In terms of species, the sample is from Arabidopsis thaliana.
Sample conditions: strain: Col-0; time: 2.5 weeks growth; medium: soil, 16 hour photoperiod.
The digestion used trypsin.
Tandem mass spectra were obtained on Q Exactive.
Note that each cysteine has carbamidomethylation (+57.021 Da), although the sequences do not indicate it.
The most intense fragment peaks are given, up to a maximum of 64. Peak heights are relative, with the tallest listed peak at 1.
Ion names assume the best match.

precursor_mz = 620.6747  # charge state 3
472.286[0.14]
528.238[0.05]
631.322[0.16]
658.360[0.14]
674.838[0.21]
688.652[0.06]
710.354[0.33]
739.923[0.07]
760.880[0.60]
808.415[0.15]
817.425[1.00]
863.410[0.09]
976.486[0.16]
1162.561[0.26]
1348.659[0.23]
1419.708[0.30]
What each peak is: y5 (658.360), y11(2+) (631.322), y12 +S (1348.659), y12(2+) (674.838), y13 +A (1419.708), y13(2+) (710.354), y14(2+) +T (760.880), y15(2+) +L (817.425), y15-H2O(2+) (808.415)
Best match: IILTASGGAFRDWPVEK
Assignment confidence: fairly high, 90%
Mods: none
Formula: C86H134N22O24
Calculated mass: 1858.9941 Da
Precursor error: +4.4 ppm
Share of listed intensity explained: 79%
Backbone bonds with an ion: 6 of 16
Measured neutral mass: 1859.002 Da
Order taken from the database: G7-D12, W13-K17